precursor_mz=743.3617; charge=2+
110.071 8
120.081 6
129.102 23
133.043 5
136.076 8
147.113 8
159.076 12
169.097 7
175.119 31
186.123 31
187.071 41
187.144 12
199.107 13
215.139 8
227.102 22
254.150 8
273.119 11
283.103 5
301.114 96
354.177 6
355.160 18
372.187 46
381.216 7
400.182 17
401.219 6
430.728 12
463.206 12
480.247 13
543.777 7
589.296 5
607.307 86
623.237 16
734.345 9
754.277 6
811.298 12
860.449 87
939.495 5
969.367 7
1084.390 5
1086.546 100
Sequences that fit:
- GENVPEPGVPESFK (firm)
Molecular formula: C66H100N16O23
Theoretical neutral mass: 1484.7147 Da
Matched intensity: 75%
Cleavages seen: 7 of 13
Assignments: 120.081 immonium F | 129.102 y1-H2O+ | 147.113 y1+ | 159.076 a2+ | 187.071 b2+ | 199.107 int(PE-CO) | 227.102 int(PE) | 254.150 int(PGV) | 273.119 a3+ | 283.103 b3-H2O+ | 301.114 b3+ | 372.187 a4+ | 381.216 y3+ | 400.182 b4+ | 430.728 y8++ | 480.247 int(PEPGV) | 543.777 y10++ | 589.296 y5-H2O+ | 607.307 y5+ | 860.449 y8+ | 1086.546 y10+

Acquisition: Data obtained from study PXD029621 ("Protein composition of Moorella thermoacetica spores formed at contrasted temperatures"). The material is from Moorella thermoacetica ATCC 39073. Recorded for this sample: strain: ATCC 39073; material: spores; treatment: sporulation at 55 °C; medium: meat liver agar; extract: total spore protein extract. Cleaved with trypsin. MS/MS on Exactive Plus, fragmentation by HCD.